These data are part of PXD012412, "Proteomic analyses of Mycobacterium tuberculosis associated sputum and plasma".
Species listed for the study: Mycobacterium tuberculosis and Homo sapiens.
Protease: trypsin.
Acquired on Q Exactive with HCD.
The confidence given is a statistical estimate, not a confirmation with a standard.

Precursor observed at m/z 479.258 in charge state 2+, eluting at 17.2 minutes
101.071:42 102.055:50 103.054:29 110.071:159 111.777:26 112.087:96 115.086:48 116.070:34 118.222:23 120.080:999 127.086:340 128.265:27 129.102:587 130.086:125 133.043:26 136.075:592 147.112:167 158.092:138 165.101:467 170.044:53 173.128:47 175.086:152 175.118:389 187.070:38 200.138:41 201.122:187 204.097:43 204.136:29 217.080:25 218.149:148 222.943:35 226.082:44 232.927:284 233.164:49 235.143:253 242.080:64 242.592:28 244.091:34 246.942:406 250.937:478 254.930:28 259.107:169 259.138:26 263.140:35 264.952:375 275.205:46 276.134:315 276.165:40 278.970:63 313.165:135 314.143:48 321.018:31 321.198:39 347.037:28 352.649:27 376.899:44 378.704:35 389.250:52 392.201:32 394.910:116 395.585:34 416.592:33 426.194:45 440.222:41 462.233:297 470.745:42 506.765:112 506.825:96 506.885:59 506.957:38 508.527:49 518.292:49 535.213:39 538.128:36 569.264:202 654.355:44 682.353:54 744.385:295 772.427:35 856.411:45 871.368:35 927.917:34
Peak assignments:
imm(E)	102.055
imm(R-NH3)	112.087
y1-NH3	158.092
y1	175.118
y2-NH3	259.138
b4-H2O++	276.134
y2	276.165
y3	389.250
b6++	392.201
b3	440.222
prec-NH3++	470.745
y4	518.292
b4	569.264
a5	654.355
b5	682.353
y6	744.385
Peptide: [Carbamidomethyl]-RPEEITR, 75%; alternatively none of these, 25%
Observed mass: 956.501 Da